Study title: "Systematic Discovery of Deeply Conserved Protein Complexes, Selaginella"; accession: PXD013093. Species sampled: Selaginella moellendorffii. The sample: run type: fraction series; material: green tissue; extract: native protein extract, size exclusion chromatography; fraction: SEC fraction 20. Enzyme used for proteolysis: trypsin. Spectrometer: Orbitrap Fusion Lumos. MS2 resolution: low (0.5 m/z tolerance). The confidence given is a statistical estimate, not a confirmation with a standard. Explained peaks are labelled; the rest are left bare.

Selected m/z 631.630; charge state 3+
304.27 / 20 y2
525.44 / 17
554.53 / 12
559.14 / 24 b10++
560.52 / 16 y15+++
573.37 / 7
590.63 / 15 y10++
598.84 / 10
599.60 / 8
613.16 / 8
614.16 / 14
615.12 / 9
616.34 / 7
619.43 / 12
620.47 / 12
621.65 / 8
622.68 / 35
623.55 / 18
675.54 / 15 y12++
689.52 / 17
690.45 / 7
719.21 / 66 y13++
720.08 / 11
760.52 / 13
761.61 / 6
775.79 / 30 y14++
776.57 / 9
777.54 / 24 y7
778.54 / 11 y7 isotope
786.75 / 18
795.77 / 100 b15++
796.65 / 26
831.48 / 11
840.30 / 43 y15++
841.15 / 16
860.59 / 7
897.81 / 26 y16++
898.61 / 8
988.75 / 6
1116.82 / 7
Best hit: VDELSAVHHQPSSSDER
Reliability: 99%
Modified residues: none
Elemental formula: C77H121N25O31
Calculated monoisotopic mass: 1891.8660 Da
Backbone bonds with an ion: 8 of 16
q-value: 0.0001
Residues whose order the peaks leave open: A6-V7, H8-Q10, P11-D15, E16-R17